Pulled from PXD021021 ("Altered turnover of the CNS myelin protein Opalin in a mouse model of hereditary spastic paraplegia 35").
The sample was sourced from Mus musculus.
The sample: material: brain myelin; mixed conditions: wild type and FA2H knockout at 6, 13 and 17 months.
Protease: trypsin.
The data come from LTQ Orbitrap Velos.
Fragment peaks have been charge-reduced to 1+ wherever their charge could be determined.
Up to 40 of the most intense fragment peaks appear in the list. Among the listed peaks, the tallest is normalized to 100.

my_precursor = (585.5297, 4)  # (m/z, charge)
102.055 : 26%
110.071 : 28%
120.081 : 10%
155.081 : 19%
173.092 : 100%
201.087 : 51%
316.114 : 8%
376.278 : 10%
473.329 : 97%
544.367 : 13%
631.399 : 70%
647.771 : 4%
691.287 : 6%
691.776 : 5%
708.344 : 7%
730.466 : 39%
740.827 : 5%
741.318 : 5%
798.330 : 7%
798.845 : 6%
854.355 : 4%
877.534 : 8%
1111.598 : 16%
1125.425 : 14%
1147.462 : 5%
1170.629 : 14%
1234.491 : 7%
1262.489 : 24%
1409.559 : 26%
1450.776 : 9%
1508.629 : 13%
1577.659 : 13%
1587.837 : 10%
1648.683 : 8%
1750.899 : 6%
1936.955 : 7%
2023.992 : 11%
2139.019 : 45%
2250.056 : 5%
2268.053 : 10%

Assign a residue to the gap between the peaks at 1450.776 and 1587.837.
The match is histidine (H): gap 137.061, residue mass 137.059.

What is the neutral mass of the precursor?
Mass (neutral) 2338.090 Da, computed as (m/z − 1.00728) × 4.

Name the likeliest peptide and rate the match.
1. AEDSGEYHC[Propionamide]VYHFVSAPK[TMT6plex] (confidence 0.99)

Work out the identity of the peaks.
{"102.06": "immonium E", "110.07": "immonium H", "120.08": "immonium F", "173.09": "a2", "201.09": "b2", "316.11": "b3", "376.28": "y1", "473.33": "y2", "544.37": "y3", "631.40": "y4", "730.47": "y5", "877.53": "y6", "1450.78": "y10", "1587.84": "y11", "1750.90": "y12", "1936.96": "y14", "2023.99": "y15", "2139.02": "y16", "2250.06": "y17-H2O", "2268.05": "y17"}

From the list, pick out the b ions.
b2 and b3.

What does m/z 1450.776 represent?
m/z 1450.776 is assigned as y10, that is, the last 10 residues (CVYHFVSAPK), charge 1+.

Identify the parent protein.
Neuroplastin (Nptn, P97300), residues 209 to 226.